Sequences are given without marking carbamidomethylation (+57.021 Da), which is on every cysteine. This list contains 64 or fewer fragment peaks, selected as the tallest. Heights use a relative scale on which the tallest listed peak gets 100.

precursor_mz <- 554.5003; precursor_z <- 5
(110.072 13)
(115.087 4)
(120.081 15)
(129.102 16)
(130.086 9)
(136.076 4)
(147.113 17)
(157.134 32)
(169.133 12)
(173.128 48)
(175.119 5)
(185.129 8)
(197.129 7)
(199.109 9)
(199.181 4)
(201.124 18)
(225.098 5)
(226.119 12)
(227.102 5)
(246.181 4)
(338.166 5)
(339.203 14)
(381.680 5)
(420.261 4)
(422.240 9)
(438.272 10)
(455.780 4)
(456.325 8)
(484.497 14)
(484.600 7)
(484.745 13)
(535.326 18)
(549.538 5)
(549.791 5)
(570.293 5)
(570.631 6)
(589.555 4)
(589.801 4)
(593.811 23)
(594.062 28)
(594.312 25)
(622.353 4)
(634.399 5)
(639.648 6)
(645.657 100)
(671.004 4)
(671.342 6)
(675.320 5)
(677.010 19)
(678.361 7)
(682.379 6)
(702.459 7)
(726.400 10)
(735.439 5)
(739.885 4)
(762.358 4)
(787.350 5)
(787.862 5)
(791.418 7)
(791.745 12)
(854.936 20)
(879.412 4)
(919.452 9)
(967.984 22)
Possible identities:
#1 SLPVPQLVPETEDEKKRFEEGKGR 90%
Mods: none | Formula: C121H198N34O40 | Error: +5.3 ppm | Intensity explained: 44% | Cleavages seen: 10 of 23 | Protein: Cytosolic acyl coenzyme A thioester hydrolase (ACOT7, O00154) | Observed mass: 2767.465 Da | Residues whose order the peaks leave open: S1-L2, P3-V4, P5-Q6, T11-E12, E14-G23
Peak labels: 175.119 is y1; 682.379 is y11(2+); 739.885 is y12(2+); 854.936 is y14(2+); 570.293 is y14(3+); 919.452 is y15(2+); 967.984 is y16(2+); 645.657 is y16(3+); 791.418 is y20(3+); 201.124 is b2; 622.353 is b6; 735.439 is b7; 173.128 is a2; 339.203 is internal PQL; 422.240 is internal PVPQ; 438.272 is internal VPQL; 535.326 is internal PVPQL; 120.081 is imm. F; 570.631 is y14(3+) iso1

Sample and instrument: The sample analysed here came from Homo sapiens. The experiment used HCD for fragmentation.